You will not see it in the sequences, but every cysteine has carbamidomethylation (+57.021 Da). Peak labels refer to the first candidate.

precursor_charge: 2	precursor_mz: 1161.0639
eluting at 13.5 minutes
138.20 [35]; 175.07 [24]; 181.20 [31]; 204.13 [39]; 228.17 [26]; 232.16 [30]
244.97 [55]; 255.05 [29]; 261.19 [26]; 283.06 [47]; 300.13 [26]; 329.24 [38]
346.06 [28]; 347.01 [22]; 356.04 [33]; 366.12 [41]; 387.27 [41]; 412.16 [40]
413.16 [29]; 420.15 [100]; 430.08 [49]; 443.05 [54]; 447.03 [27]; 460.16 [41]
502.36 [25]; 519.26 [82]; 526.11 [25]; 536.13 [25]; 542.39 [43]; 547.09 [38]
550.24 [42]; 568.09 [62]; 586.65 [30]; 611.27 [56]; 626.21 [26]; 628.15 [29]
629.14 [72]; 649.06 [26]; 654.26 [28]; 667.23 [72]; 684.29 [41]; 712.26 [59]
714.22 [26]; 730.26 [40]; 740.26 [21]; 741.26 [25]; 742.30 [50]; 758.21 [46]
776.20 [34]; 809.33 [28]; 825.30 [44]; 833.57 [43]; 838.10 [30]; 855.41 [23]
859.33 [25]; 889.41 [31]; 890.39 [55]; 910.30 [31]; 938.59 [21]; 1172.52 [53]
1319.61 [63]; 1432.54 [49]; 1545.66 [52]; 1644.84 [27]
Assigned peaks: 420.15 = y4 | 519.26 = y5 | 1319.61 = y13 | 890.39 = y9 | 244.97 = b2 | 1172.52 = y12 | 1545.66 = y15 | 1432.54 = y14 | 430.08 = b4 | 758.21 = b7-H2O | 833.57 = y8 | 412.16 = b4-H2O | 776.20 = b7 | 889.41 = b8 | 586.65 = y12^2 | 232.16 = y2 | 346.06 = y3-NH3 | 1644.84 = y16 | 649.06 = a6 | 175.07 = y1
Suggested sequence: M[+15.9949]PGQCSVLLFPGQGSQVVGMGR
Confidence: strong
Precursor mass error: +0.3 ppm | Matched intensity: 37% | Cleavages seen: 13 of 21 | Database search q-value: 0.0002 | Residues the ladder does not order: M1-P2, G3-Q4, C5-S6, P11-Q13, S15-V17, G19-M20

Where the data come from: Peptides were generated by digestion with trypsin. Acquisition was done on Orbitrap Fusion Lumos. MS2 resolution: low (0.5 m/z tolerance).